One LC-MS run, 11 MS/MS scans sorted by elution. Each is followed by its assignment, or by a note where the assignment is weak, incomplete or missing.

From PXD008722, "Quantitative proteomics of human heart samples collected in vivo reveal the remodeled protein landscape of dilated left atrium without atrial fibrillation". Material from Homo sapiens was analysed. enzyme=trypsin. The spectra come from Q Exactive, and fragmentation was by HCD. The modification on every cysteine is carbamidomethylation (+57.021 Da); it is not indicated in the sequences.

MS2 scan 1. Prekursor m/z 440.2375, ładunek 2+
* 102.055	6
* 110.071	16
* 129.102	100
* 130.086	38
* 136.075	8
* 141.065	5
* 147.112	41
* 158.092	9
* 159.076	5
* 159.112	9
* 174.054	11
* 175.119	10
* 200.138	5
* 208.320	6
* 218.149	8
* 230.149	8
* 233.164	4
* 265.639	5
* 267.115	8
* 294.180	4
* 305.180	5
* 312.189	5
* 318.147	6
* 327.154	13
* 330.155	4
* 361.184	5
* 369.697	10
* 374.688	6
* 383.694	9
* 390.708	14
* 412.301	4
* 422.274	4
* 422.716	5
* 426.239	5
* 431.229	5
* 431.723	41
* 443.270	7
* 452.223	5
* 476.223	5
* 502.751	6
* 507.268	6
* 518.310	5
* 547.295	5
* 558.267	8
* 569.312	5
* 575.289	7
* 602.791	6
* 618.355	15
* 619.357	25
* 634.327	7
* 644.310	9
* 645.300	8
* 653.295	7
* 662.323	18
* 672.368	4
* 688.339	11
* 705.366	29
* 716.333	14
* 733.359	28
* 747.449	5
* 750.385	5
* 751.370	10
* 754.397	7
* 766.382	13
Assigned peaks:
y1 +K 147.112
y2 +A 218.149
y3 +S 305.180
b3 +W(+3.99)RE 476.223
b4 +V 575.289
b5 +S 662.323
b6 +A 733.359
y1-H2O 129.102
y1-NH3 130.086
y2-H2O 200.138
y6-NH3 672.368
b2-NH3 330.155
b4-NH3 558.267
b5-H2O 644.310
b5-NH3 645.300
b6-NH3 716.333
a4 547.295
a5 634.327
a6 705.366
precursor-H2O^2 431.229
precursor-NH3^2 431.723
Imm-E 102.055
Hits:
#1 W(+3.99)REVSAK	90%
Precursor mass error: -0.6 ppm | From protein: Succinate-semialdehyde dehydrogenase, mitochondrial (ALDH5A1, P51649) | Species: Homo sapiens

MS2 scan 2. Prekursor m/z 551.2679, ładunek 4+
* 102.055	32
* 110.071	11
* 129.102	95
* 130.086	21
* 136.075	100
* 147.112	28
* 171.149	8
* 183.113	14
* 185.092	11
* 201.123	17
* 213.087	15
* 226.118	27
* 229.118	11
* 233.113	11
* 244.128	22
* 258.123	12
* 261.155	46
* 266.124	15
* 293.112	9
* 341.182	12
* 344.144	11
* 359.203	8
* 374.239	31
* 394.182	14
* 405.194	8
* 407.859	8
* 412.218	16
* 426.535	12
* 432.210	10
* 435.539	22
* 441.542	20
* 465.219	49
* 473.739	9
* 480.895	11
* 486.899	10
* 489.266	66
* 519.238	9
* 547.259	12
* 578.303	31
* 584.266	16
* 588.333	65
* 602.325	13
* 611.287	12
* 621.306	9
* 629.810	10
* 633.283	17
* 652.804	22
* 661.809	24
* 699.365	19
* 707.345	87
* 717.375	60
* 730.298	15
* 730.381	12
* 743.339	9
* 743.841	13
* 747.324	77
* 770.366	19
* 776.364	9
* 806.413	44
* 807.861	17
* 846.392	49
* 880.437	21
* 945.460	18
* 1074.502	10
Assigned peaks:
y1 +K 147.112
y2 +N 261.155
y3 +L 374.239
y4 +D 489.266
y5 +V 588.333
y6 +E 717.375
y7 +Y 880.437
y11^3 465.219
b2 +PD 213.087
b3 +K 341.182
b4 +A 412.218
b6 +GD 584.266
b9^2 +KPH 473.739
b10^2 +M(+15.99) 547.259
b11^2 +Q 611.287
b11^3 407.859
b12^2 +T 661.809
b12^3 441.542
b13^2 +Y 743.339
b14^2 +E 807.861
y1-H2O 129.102
y1-NH3 130.086
y2-NH3 244.128
y6-H2O 699.365
y7-NH3^2 432.210
b5-H2O^2 226.118
b12-H2O^2 652.804
a2 185.092
internal EV-CO 201.123
internal EV 229.118
internal YE 293.112
internal EVD 344.144
Imm-E 102.055
Imm-H 110.071
Imm-Y 136.075
b13^2 13C 743.841
Hits:
#1 PDKAGDKPHM(+15.99)QTYEVDLNK	98%
Precursor mass error: +0.1 ppm | From protein: Succinate dehydrogenase [ubiquinone] iron-sulfur subunit, mitochondrial (SDHB, P21912) | Species: Homo sapiens | Cleavage: one end was not made by the enzyme

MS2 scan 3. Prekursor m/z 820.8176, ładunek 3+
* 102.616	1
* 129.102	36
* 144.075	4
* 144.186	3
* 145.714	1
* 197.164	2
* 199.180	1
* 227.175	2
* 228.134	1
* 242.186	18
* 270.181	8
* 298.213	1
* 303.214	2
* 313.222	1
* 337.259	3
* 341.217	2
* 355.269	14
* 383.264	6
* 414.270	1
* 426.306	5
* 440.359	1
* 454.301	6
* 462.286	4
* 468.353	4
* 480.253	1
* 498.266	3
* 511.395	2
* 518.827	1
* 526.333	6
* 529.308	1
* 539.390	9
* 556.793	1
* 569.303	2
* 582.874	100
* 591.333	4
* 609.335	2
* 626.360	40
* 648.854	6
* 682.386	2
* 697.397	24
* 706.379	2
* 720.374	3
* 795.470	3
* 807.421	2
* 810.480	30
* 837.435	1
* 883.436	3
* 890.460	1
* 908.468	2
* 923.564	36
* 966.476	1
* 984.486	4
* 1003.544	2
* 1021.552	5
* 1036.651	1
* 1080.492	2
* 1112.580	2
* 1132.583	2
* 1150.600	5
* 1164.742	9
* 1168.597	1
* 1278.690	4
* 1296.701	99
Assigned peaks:
y4 498.266
y5 +K 626.360
y7 +AL 810.480
y9^2 +IK 526.333
y10 +I 1164.742
y10^2 582.874
y4-H2O 480.253
y5-NH3 609.335
internal ALI 298.213
internal IKA 313.222
internal IIK 355.269
internal IIKA 426.306
internal LIIK 468.353
Hits:
#1 QAQIEVVPSASALIIKALKEPPR at M+2	50%

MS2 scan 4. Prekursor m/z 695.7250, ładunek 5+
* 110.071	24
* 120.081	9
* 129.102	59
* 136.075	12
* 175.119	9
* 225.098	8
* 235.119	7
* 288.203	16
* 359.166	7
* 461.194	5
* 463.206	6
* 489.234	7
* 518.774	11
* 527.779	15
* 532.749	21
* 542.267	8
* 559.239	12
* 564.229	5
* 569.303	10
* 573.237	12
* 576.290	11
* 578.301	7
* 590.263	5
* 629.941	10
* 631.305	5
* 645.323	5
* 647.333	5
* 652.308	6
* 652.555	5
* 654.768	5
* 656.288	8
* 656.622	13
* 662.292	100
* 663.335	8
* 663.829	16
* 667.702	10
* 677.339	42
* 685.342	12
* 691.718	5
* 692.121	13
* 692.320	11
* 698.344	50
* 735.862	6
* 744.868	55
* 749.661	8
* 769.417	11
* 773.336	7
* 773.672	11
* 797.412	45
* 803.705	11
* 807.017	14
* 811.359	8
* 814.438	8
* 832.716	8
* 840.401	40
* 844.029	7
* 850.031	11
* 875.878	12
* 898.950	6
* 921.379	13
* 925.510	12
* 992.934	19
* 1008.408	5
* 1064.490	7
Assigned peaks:
y1 +R 175.119
y3 +CQ 463.206
y4 +L 576.290
y5 +T 677.339
y6 +Y 840.401
y7^2 +H 489.234
y8 +S 1064.490
y8^2 532.749
y9^2 +D 590.263
y13^2 811.359
y14^2 +E 875.878
y15^3 +H 629.941
y16^2 +P 992.934
y16^3 662.292
y18^3 +FD 749.661
y19^3 +A 773.336
y20^3 +T 807.017
y21^3 +E 850.031
b3 +SDR 359.166
b5 +PI 569.303
b6 +E 698.344
b7 +V 797.412
b8 +K 925.510
b9^2 +E 527.779
b10^2 +T 578.301
b13^2 +AFD 744.868
b21^3 803.705
b22^3 +S 832.716
b9-H2O^2 518.774
b13-H2O^2 735.862
a7 769.417
precursor-H2O^5 691.718
internal SH 225.098
internal PH 235.119
Imm-H 110.071
Imm-F 120.081
Imm-Y 136.075
y19^3 13C 773.672
Hits:
#1 SDRPIEVKETAFDPHEGRNDDSHYTLCQR at M+2	99%
From protein: Protein phosphatase 1 regulatory subunit 3A (PPP1R3A, Q16821) | Species: Homo sapiens

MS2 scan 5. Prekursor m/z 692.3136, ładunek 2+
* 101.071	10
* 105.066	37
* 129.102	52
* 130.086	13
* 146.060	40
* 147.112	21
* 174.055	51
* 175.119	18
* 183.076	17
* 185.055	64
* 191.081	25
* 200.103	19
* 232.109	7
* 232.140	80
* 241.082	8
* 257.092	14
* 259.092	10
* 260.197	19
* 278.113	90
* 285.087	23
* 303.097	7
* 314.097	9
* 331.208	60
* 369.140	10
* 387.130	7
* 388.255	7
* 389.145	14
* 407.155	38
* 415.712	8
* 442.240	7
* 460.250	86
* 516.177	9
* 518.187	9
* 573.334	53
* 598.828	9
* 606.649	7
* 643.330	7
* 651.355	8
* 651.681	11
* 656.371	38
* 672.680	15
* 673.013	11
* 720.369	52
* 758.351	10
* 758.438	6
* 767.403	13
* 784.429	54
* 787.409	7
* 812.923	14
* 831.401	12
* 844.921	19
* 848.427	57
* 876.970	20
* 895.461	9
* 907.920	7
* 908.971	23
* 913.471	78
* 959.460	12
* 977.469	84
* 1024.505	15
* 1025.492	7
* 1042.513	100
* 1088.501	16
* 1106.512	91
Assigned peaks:
y1 +R 175.119
y2 +G 232.140
y3 +V 331.208
y4 +E 460.250
y5 +I 573.334
y6 +M(+15.99) 720.369
y7 +Q 848.427
y8 +E 977.469
y9 +E 1106.512
b2 +SW(+3.99) 278.113
b3 +E 407.155
y4-H2O 442.240
y6-CH4SO 656.371
y7-CH4SO 784.429
y7-NH3 831.401
y7-H2O^2 415.712
y8-CH4SO 913.471
y8-H2O 959.460
y9-CH4SO 1042.513
y9-H2O 1088.501
b3-H2O 389.145
b4-H2O 518.187
internal EE-H2O 241.082
internal EE 259.092
Imm-Q 101.071
Hits:
#1 SW(+3.99)EEQM(+15.99)IEVGR	90%
Precursor mass error: -0.7 ppm | From protein: Transcription factor A, mitochondrial (TFAM, Q00059) | Species: Homo sapiens

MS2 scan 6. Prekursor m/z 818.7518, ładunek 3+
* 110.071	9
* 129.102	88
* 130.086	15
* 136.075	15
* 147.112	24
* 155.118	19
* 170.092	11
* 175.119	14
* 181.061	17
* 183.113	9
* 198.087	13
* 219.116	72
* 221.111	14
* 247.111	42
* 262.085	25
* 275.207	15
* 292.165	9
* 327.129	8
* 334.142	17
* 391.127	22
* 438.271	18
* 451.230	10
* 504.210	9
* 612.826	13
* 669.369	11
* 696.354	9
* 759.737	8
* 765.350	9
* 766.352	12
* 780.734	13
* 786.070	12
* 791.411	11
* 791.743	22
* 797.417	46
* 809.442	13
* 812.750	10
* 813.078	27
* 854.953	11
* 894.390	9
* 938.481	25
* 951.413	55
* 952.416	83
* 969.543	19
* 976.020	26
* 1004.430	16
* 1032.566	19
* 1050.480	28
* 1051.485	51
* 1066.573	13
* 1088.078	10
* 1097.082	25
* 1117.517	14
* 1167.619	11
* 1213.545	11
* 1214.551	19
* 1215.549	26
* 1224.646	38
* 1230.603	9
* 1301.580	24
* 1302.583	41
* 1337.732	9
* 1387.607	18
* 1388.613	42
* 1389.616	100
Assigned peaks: nothing assigned
Hits: unknown

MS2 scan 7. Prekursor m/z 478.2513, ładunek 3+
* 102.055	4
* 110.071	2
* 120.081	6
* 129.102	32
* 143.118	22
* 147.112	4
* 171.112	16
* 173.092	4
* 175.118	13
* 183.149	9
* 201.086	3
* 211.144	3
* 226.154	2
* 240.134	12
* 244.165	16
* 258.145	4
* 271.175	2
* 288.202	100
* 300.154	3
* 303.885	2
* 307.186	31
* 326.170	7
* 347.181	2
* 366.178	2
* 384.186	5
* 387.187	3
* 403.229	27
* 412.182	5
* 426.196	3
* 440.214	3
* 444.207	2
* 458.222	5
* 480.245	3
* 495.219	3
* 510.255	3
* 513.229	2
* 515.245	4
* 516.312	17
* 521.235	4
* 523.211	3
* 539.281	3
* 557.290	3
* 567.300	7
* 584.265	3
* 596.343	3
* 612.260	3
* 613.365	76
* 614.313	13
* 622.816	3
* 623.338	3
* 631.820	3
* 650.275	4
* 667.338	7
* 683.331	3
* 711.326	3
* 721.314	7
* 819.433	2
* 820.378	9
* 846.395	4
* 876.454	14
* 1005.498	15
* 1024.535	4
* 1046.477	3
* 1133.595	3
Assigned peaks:
y1 +R 175.118
y2 +L 288.202
y8 876.454
y12^2 667.338
b4 444.207
b5 +L 557.290
b8 +SMA 846.395
b10 +EA 1046.477
y2-NH3 271.175
b4-H2O 426.196
b5-H2O 539.281
internal EAV 300.154
internal Q(+0.98)SQL 458.222
Imm-E 102.055
Hits:
#1 VQ(+0.98)SQLSMAEAVLR	50%
#2 VQSQ(+0.98)LSMAEAVLR	45%
The site of the modification is ambiguous.
From protein: FYVE and coiled-coil domain-containing protein 1 (FYCO1, Q9BQS8) | Species: Homo sapiens

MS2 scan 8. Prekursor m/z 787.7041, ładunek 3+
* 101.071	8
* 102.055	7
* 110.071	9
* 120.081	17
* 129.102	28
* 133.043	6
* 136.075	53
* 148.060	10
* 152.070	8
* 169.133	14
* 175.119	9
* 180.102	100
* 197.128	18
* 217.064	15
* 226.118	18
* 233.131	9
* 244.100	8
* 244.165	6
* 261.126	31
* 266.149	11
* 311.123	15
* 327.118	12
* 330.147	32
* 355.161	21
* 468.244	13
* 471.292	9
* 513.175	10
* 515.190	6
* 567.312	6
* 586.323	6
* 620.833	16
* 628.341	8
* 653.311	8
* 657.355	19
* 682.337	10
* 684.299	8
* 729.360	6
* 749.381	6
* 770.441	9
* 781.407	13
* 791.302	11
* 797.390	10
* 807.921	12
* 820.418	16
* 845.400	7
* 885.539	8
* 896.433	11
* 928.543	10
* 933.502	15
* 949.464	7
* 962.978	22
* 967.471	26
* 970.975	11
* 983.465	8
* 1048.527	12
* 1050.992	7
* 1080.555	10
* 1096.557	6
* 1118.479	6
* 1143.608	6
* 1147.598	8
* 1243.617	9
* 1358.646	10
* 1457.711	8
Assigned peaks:
y1 +E 148.060
y2 +Y 311.123
y5 +KDV 653.311
y6 +K 781.407
y7 +D 896.433
y8 +A 967.471
y9 +I 1080.555
y10 +Y 1243.617
y11 +D 1358.646
y12 +V 1457.711
y12^2 729.360
y16^2 970.975
y17^2 +C 1050.992
b2 +LM(+15.99) 261.126
b6 791.302
b9 +IVD 1118.479
y8-H2O 949.464
b2-CH4SO 197.128
a2 233.131
internal KKDV 471.292
Imm-Q 101.071
Imm-E 102.055
Imm-C(cam) 133.043
Imm-Y 136.075
Hits:
#1 LM(+15.99)CP(+15.99)QEIVDYIADKKDVYE	70%

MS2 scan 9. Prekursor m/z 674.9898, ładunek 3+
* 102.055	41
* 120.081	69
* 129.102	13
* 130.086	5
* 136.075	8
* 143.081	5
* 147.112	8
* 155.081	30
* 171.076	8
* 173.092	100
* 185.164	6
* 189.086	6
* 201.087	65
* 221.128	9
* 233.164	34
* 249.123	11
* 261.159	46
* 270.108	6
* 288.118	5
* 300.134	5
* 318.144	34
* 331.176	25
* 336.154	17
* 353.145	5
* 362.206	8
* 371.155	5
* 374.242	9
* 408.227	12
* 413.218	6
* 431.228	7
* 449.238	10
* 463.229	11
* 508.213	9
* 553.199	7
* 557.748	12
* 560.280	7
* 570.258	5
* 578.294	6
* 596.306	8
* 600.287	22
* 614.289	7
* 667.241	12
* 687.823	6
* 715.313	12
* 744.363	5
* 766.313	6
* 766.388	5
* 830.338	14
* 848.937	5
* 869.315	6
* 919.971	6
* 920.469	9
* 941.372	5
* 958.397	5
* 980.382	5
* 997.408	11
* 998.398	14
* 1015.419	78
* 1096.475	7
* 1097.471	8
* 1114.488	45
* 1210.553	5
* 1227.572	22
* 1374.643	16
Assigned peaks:
y1 +K 147.112
y3 +NW(+15.99) 463.229
y4 +H 600.287
y5 +D 715.313
y6 +D 830.338
y7 +Q 958.397
y8 +G 1015.419
y8^2 508.213
y9 +V 1114.488
y9^2 557.748
y10 +L 1227.572
y10^2 614.289
y11 +F 1374.643
y11^2 687.823
y12^2 +L 744.363
b2 +AE 201.087
b3 +S 288.118
y1-H2O 129.102
y1-NH3 130.086
y2-H2O 331.176
y7-NH3 941.372
y8-H2O 997.408
y8-NH3 998.398
y9-H2O 1096.475
y10-NH3 1210.553
b3-H2O 270.108
b4-H2O 371.155
a2 173.092
internal ST-H2O 171.076
internal ST 189.086
internal TF-CO 221.128
internal FL-CO 233.164
internal TF 249.123
internal FL 261.159
internal STF-H2O 318.144
internal STF 336.154
internal TFL 362.206
internal LFL 374.242
internal FLF 408.227
internal STFL 449.238
Imm-E 102.055
Imm-F 120.081
y9-H2O 13C 1097.471
Hits:
#1 AESTFLFLVGQDDHNW(+15.99)K	75%

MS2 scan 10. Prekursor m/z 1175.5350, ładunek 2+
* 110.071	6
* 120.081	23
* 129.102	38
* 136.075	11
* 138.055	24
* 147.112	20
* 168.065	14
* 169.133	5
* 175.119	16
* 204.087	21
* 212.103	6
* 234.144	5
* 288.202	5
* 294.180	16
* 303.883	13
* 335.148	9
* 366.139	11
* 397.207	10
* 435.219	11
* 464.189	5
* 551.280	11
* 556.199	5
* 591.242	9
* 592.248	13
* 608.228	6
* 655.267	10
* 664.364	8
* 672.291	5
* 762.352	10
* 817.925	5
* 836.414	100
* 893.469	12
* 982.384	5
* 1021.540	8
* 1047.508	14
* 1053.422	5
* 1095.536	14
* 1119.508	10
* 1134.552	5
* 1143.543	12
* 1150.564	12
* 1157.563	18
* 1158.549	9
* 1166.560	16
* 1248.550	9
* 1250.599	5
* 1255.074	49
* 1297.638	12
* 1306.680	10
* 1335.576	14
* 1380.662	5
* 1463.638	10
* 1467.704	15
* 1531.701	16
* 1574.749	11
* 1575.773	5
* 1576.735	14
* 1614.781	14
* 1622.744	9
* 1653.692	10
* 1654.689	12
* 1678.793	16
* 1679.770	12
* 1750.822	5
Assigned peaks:
y1 +K 147.112
y2 +F 294.180
y4 +QE 551.280
y5 +I 664.364
y7 +TQ 893.469
y9 +EQ 1150.564
y10 +F 1297.638
y12 +SM(+15.99) 1531.701
b8 672.291
b11 +FSM(+15.99) 1053.422
y1-H2O 129.102
y12-CH4SO 1467.704
y13-CH4SO 1614.781
b7-NH3 556.199
b8-NH3 655.267
Imm-F 120.081
Hits:
#1 AGGAN(+0.98)SNVFSM(+15.99)FEQTQIQEFK	80%
#2 AGGANSN(+0.98)VFSM(+15.99)FEQTQIQEFK	10%
The site of the modification is ambiguous.
From protein: Myosin regulatory light chain 2, ventricular/cardiac muscle isoform (MYL2, P10916) | Species: Homo sapiens

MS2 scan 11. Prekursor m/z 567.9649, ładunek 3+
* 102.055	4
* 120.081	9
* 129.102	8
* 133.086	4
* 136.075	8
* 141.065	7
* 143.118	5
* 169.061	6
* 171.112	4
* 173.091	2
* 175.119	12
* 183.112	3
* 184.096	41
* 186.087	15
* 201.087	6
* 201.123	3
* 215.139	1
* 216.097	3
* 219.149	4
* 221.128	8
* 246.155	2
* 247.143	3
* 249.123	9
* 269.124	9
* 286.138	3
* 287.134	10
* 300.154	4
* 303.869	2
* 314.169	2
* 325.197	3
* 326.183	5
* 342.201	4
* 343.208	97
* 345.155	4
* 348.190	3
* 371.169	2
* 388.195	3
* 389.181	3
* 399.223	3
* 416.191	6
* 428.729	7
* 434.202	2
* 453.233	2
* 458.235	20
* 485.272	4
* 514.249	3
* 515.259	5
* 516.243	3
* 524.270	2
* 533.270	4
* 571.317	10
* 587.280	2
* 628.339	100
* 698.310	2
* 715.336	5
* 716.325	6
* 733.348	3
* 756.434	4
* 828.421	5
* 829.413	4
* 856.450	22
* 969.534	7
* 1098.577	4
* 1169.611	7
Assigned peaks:
y1 +R 175.119
y2 +A 246.155
y3 +P 343.208
y4 +D 458.235
y5 +L 571.317
y6 +G 628.339
y7 +K(+100.02) 856.450
y7^2 428.729
y8 +L 969.534
y8^2 485.272
y9 +E 1098.577
y10 +A 1169.611
b2 +AN 186.087
b3 +T 287.134
b4 +F 434.202
b5 +V 533.270
b7 +AE 733.348
y3-H2O 325.197
y3-NH3 326.183
b2-NH3 169.061
b3-H2O 269.124
b4-H2O 416.191
b5-H2O 515.259
b5-NH3 516.243
b6-NH3 587.280
b7-H2O 715.336
b7-NH3 716.325
b8-H2O 828.421
b8-NH3 829.413
internal VA-CO 143.118
internal VA 171.112
internal AE-CO 173.091
internal AE 201.087
internal NT 216.097
internal FV-CO 219.149
internal TF-CO 221.128
internal FV 247.143
internal TF 249.123
internal K(+100.02)G 286.138
internal VAE 300.154
internal AEL 314.169
internal LK(+100.02) 342.201
internal TFV 348.190
internal LK(+100.02)G 399.223
internal K(+100.02)GLD 514.249
Imm-E 102.055
Imm-F 120.081
Hits:
#1 ANTFVAELK(+100.02)GLDPAR	90%
Precursor mass error: -0.3 ppm | From protein: Malate dehydrogenase, mitochondrial (MDH2, P40926) | Species: Homo sapiens